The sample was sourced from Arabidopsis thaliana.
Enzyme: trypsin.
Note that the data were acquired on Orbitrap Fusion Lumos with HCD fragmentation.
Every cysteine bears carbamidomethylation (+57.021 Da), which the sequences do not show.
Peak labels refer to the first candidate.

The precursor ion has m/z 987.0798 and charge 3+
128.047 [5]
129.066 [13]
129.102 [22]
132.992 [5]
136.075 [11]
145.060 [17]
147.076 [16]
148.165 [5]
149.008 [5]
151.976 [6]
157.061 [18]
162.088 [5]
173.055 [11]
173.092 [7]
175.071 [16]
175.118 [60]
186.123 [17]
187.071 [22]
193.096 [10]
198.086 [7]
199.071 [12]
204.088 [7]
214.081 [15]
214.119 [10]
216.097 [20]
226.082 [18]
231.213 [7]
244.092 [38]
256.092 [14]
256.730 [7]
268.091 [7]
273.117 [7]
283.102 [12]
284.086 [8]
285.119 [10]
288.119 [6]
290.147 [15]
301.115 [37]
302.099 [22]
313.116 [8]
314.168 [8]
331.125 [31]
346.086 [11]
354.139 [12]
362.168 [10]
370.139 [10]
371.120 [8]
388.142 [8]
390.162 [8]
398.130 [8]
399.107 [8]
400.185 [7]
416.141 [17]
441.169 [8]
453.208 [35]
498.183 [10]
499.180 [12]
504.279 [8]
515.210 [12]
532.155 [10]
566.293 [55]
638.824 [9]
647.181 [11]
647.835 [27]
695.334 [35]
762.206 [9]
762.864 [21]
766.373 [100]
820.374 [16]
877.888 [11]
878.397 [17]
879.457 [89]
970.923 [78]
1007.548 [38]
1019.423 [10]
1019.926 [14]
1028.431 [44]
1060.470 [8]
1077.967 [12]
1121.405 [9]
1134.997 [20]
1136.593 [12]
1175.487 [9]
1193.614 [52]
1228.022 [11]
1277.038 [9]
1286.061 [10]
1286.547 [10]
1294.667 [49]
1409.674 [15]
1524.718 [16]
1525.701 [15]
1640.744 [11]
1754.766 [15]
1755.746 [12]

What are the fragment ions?
y1 +R	175.118
y2 +D	290.147
y3 +Y	453.208
y4 +L	566.293
y5 +E	695.334
y6 +A	766.373
y7 +L	879.457
y8 +K	1007.548
y8 2+	504.279
y9 +E	1136.593
y10 +G	1193.614
y11 +T	1294.667
y11 2+	647.835
y12 +D	1409.674
y13 +D	1524.718
y13 2+	762.864
y14 2+ +D	820.374
y15 +D	1754.766
y15 2+	877.888
y17 2+ +GE	970.923
y18 2+ +D	1028.431
y19 2+ +V	1077.967
y20 2+ +N	1134.997
y22 2+ +GE	1228.022
b2 +SS	175.071
b5 +SGA	390.162
y2-NH3	273.117
y11-H2O 2+	638.824
y18-H2O 2+	1019.423
y18-NH3 2+	1019.926
b2-H2O	157.061
b3-H2O	244.092
b4-H2O	301.115
a2	147.076
a5	362.168
int(GA)	129.066
int(SG)	145.060
int(DG)	173.055
int(NV-CO)	186.123
int(AD)	187.071
int(SGA-H2O)	198.086
int(NV)	214.119
int(SGA)	216.097
int(DGE-H2O)	284.086
int(TGE)	288.119
int(DGE)	302.099
int(SGAD)	331.125
int(DDD)	346.086
int(GENV)	400.185
int(DGEN)	416.141
imm Y	136.075
y15 2+ isotope	878.397

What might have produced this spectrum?
1. SSSGADGENVDGEDDDDTGEKLAELYDR [high, 99%]

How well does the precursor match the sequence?
That is an error of +1.8 ppm, since the calculated m/z is 987.0780.